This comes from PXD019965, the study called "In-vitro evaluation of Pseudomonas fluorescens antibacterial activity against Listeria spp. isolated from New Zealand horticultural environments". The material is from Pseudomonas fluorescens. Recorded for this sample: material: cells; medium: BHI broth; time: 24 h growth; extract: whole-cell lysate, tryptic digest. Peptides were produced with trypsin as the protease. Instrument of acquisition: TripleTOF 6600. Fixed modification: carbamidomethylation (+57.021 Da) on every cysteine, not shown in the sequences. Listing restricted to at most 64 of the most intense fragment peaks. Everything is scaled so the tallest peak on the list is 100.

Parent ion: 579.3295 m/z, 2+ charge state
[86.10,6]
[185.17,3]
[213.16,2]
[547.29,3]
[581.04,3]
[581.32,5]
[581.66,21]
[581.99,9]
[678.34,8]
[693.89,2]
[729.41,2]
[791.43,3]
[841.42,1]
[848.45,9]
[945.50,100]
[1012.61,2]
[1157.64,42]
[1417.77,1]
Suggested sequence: IVPGLMMGALR
Estimated probability: 0.99
Competing matches: none in contention
Mods: none
Molecular formula: C51H92N14O12S2
Calculated monoisotopic mass: 1156.6461 Da
Mass error: -1.4 ppm
Share of listed intensity explained: 60%
Bond coverage: 5 of 10
Neutral mass: 1156.644 Da
Peak assignments:
[86.10,6] (Imm-L/I)
[185.17,3] (a2)
[213.16,2] (b2)
[547.29,3] (y5)
[581.04,3] (unknown)
[581.32,5] (unknown)
[581.66,21] (unknown)
[581.99,9] (unknown)
[678.34,8] (y6)
[693.89,2] (unknown)
[729.41,2] (unknown)
[791.43,3] (y7)
[841.42,1] (unknown)
[848.45,9] (y8)
[945.50,100] (y9)
[1012.61,2] (unknown)
[1157.64,42] (unknown)
[1417.77,1] (unknown)